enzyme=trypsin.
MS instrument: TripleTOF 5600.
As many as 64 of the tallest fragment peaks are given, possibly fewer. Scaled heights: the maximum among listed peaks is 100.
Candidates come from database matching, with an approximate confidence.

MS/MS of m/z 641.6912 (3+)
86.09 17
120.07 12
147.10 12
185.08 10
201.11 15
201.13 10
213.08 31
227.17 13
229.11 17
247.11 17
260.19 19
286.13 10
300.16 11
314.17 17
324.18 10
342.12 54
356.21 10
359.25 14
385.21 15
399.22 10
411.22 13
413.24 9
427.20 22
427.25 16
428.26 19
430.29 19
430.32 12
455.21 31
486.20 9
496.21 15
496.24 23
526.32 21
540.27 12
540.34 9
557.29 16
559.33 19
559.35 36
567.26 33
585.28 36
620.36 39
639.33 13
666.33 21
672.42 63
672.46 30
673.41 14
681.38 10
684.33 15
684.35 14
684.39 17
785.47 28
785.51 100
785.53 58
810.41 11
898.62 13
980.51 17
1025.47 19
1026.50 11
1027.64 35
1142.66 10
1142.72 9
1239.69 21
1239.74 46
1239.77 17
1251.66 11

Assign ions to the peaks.
- y5, 559.35
- y6 +I, 672.42
- y7 +L, 785.51
- y9 +EI, 1027.64
- y10 +D, 1142.66
- y11++ +P, 620.36
- b4, 399.22
- b6 +DA, 585.28
- b7 +V, 684.35
- b10 +PDE, 1025.47
- b12 +IL, 1251.66
- b5-H2O, 496.24
- b7-H2O, 666.33
- a2, 201.13
- a6, 557.29
- IEA internal, 314.17
- IEAV internal, 413.24
- LIEA internal, 427.25
- PDEILI internal, 681.38

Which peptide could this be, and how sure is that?
EVLGDAVPDEILIEAVLK - 99%